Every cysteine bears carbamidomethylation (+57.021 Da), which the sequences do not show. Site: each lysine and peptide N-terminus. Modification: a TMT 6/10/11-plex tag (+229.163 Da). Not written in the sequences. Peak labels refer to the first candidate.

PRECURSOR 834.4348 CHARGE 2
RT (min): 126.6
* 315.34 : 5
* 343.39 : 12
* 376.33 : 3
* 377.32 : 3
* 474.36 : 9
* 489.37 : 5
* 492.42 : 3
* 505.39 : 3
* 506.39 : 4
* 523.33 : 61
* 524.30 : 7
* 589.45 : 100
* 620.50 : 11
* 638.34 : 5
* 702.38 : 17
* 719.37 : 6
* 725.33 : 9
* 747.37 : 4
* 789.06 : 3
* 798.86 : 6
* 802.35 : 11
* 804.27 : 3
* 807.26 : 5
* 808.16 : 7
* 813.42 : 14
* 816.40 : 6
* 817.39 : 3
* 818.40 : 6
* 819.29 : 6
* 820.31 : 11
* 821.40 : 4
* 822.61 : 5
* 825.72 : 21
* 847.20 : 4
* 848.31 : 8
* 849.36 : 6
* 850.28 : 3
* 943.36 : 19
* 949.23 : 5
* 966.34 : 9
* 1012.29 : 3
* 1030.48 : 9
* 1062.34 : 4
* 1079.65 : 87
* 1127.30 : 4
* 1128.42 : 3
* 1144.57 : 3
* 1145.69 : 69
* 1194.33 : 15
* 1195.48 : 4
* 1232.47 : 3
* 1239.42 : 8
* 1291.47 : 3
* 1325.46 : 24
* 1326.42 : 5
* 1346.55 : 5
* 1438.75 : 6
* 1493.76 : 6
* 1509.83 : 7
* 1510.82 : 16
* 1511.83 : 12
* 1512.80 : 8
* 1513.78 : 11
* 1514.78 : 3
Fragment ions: y4 = 523.33, y5 +D = 638.34, y6 +S = 725.33, y8 +QL = 966.34, y9 +L = 1079.65, y10 +D = 1194.33, y11 +M = 1325.46, b1 +L = 343.39, b2 +M = 474.36, b3 +D = 589.45, b4 +L = 702.38, b6 +QL = 943.36, b7 +S = 1030.48, b8 +D = 1145.69, b9 +S = 1232.47, b10 +N = 1346.55, b11 +F = 1493.76, y4-H2O = 505.39, y4-NH3 = 506.39, y7-H2O = 820.31, b5-NH3 = 813.42, a1 = 315.34, a5 = 802.35, precursor-H2O²⁺ = 825.72, y4+i = 524.30, y10+i = 1195.48, y11+i = 1326.42
Suggested sequence: LMDLQLSDSNFR
Assignment confidence: 0.99
Elemental formula: C69[13C]4H119N18[15N]O23S; Bond coverage: 10 of 11; Neutral mass: 1666.855 Da

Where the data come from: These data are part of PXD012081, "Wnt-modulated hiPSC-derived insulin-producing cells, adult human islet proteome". Sample from Homo sapiens. Recorded for this sample: run type: fraction series; material: hiPSC-derived pancreatic endocrine cells and adult pancreatic islets (mixed in TMT pool); extract: basic pH reversed-phase peptide fraction. The sample was digested using trypsin. Peptides were fragmented with CID and the spectra were recorded on Orbitrap Fusion. The fragment scans are low resolution (about ±0.5 m/z).